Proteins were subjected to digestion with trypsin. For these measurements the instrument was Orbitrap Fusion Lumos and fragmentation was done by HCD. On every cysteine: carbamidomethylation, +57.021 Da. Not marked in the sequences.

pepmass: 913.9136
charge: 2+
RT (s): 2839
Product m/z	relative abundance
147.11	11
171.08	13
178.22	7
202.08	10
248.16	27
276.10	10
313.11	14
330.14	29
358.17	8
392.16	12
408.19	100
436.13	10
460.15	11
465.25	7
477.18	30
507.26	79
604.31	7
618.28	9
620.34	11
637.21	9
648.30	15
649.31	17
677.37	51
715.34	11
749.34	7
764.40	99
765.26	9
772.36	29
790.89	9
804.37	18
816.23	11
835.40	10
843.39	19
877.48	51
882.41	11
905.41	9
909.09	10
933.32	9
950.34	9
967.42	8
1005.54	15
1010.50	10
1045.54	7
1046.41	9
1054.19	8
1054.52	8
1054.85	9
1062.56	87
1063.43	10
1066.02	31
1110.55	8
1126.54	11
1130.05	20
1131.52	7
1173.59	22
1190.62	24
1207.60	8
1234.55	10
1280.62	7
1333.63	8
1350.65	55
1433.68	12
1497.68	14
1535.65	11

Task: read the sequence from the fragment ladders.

The neutral mass calculated from the precursor m/z 913.9136 and charge 2+ is 1825.813 Da.

y ladder (C-terminus first), start = water + proton (19.018):
y1 147.11: +128.09 = K
y2 248.16: +101.05 = T
y3 408.19: +160.03 = C(+57.02)
y4 507.26: +99.07 = V
y5 620.34: +113.08 = L/I
y6 677.37: +57.03 = G
y7 764.40: +87.03 = S
y8 877.48: +113.08 = L/I
y9 1005.54: +128.06 = Q
y10 1062.56: +57.02 = G
y11 1190.62: +128.06 = Q
y12 1350.65: +160.03 = C(+57.02)
y13 1497.68: +147.03 = M(+15.99)
Spacing between the final y ion and MH+: 329.14 = a gap (residues unknown)

From a start of one proton (1.007), the b ions read from the N-terminal end:
b2 202.08: +201.07 = a gap, perhaps N + S
b3 330.14: +128.06 = Q
b4 477.18: +147.04 = M(+15.99)
b5 637.21: +160.03 = C(+57.02)
b6 765.26: +128.05 = Q
b8 950.34: +185.08 = a gap, perhaps A + N, or G + Q
b9 1063.43: +113.09 = L/I

Sequence with mass gaps: (201.07 Da)QM(+15.99)CQGQLSGLVCTK. Read L as L or I.

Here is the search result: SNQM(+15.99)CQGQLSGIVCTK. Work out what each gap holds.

SN weighs 201.075, for the gap of 201.07.
Whole peptide: calculated 1825.812 Da, measured 1825.813.

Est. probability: 0.99
Fragment assignments: 147.11 is y1 | 202.08 is b2 | 248.16 is y2 | 276.10 is internal QM(+15.99) | 313.11 is b3-NH3 | 330.14 is b3 | 408.19 is y3 | 436.13 is internal QM(+15.99)C | 460.15 is b4-NH3 | 477.18 is b4 | 507.26 is y4 | 620.34 is y5 | 637.21 is b5 | 677.37 is y6 | 749.34 is y13(2+) | 764.40 is y7 | 765.26 is b6 | 804.37 is y14-H2O(2+) | 877.48 is y8 | 905.41 is p-NH3(2+) | 933.32 is b8-NH3 | 950.34 is b8 | 1005.54 is y9 | 1045.54 is y10-NH3 | 1046.41 is b9-NH3 | 1062.56 is y10 | 1063.43 is b9 | 1173.59 is y11-NH3 | 1190.62 is y11 | 1333.63 is y12-NH3 | 1350.65 is y12 | 1433.68 is y13-CH4SO | 1497.68 is y13